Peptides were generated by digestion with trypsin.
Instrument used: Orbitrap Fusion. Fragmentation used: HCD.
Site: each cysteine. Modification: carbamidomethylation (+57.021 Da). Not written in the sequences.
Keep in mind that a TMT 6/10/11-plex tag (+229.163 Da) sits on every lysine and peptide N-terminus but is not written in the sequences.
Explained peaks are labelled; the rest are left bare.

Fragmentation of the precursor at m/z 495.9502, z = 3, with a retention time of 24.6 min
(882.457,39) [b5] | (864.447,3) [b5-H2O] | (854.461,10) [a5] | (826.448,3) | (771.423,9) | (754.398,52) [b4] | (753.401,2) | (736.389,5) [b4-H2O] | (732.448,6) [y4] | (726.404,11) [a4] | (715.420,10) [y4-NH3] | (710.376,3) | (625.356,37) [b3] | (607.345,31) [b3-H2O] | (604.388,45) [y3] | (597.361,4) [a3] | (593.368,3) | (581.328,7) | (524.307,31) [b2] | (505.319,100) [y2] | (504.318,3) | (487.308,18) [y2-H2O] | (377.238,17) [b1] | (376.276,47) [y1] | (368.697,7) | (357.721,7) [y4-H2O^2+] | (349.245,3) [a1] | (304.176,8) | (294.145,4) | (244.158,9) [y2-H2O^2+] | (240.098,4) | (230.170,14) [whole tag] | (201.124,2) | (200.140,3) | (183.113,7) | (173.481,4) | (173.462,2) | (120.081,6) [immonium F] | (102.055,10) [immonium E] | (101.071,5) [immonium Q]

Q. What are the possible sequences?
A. {"FFTEQVEK": "99%"}

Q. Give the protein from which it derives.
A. V-type proton ATPase subunit a (CHLRE_09g402500v5, A8J1K0), residues 77 to 84.

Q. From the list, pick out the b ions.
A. b1, b2, b3, b4 and b5.